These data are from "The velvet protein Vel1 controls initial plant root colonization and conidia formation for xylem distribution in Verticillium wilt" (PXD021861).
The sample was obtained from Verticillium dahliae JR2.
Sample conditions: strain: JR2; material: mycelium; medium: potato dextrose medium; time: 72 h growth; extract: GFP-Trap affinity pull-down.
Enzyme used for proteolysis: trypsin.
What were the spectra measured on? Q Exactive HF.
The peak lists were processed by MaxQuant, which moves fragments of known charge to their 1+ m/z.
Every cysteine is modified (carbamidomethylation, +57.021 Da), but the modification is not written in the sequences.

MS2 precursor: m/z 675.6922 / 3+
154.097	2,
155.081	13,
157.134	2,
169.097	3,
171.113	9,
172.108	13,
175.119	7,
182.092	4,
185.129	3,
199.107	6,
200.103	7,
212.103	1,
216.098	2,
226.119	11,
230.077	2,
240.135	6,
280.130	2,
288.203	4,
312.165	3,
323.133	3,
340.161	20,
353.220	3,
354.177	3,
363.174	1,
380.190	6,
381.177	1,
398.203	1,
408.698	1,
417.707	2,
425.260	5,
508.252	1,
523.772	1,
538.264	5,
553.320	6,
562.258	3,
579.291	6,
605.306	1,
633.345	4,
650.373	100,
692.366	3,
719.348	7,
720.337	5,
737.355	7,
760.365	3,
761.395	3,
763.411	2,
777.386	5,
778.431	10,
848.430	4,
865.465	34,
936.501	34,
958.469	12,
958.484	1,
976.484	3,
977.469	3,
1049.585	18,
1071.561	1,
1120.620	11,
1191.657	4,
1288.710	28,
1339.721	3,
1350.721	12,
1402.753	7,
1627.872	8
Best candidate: QAPTPQNPAALASQPGAHIR
Est. probability: 0.99
PTMs: none; Chemical formula: C87H141N29O27; Calculated monoisotopic mass: 2024.0552 Da; Error: -0.2 ppm; Intensity explained: 90%; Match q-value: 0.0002
Peak assignments: 175.119 [y1], 288.203 [y2], 425.260 [y3], 553.320 [y5], 650.373 [y6], 778.431 [y7], 865.465 [y8], 936.501 [y9], 1049.585 [y10], 1120.620 [y11], 1191.657 [y12], 1288.710 [y13], 1402.753 [y14], 1627.872 [y16], 200.103 [b2], 398.203 [b4], 737.355 [b7], 976.484 [b10], 633.345 [y6-NH3], 848.430 [y8-NH3], 182.092 [b2-H2O], 280.130 [b3-NH3], 380.190 [b4-H2O], 381.177 [b4-NH3], 605.306 [b6-H2O], 719.348 [b7-H2O], 720.337 [b7-NH3], 958.469 [b10-H2O], 1071.561 [b11-H2O], 172.108 [a2], 155.081 [internal-PG], 157.134 [internal-AL-CO], 169.097 [internal-AP], 171.113 [internal-PT-CO], 185.129 [internal-AL], 199.107 [internal-PT], 212.103 [internal-NP], 216.098 [internal-SQ], 226.119 [internal-PQ], 240.135 [internal-PAA], 340.161 [internal-PQN], 353.220 [internal-PAAL], 354.177 [internal-NPAA], 363.174 [internal-PGAH], 508.252 [internal-PQNPA], 538.264 [internal-PTPQN], 579.291 [internal-PQNPAA]